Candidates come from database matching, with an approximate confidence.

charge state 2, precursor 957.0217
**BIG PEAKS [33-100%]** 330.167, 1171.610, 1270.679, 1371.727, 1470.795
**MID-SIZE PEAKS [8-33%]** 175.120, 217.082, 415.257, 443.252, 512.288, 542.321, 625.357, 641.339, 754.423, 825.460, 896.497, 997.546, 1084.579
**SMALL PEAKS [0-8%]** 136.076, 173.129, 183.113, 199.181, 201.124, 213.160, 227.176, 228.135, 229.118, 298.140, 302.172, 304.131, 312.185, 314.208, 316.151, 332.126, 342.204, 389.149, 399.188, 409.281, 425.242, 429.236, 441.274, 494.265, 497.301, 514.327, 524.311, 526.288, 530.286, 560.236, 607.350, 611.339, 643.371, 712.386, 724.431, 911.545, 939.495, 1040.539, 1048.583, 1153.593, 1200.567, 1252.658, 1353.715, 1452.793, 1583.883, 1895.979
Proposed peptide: TDLLVTVSSTAALESLHR (confidence 99%)
Mods: none | Elemental formula: C82H141N23O29 | Calculated monoisotopic mass: 1912.0266 Da | Error: +1.2 ppm | Intensity explained: 86% | Bond coverage: 13 of 17 | From protein: Uncharacterized protein (SRIMR7_14960, A0ABY3YZH0) | Location: 270-287 | Organism: Streptomyces rimosus | Residues the ladder does not order: T1-D2, E14-H17
Fragment assignments: int VT-28 = 173.129, y1 = 175.120, int VT-18 = 183.113, int LL-28 = 199.181, int VT = 201.124, int LV = 213.160, b2 = 217.082, int LL = 227.176, int DL = 229.118, a3 = 302.172, int LVT = 314.208, b3 = 330.167, int DLL = 342.204, a4 = 415.257, b4-18 = 425.242, int DLLV = 441.274, b4 = 443.252, a5 = 514.327, b5-18 = 524.311, b5 = 542.321, b6-18 = 625.357, y5 = 641.339, b6 = 643.371, b7-18 = 724.431, y6 = 754.423, y7 = 825.460, y8 = 896.497, y9 = 997.546, y10 = 1084.579, y11-18 = 1153.593, y11 = 1171.610, y12-18 = 1252.658, y12 = 1270.679, y13-18 = 1353.715, y13 = 1371.727, y14-18 = 1452.793, y14 = 1470.795, y15 = 1583.883

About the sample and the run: The origin of the sample is Streptomyces rimosus subsp. rimosus. Recorded for this sample: material: cells. The protease used was trypsin. Measurements were performed with Q Exactive HF as the instrument. Multiply charged fragments may be listed at their singly charged m/z, since the data were charge-deconvoluted.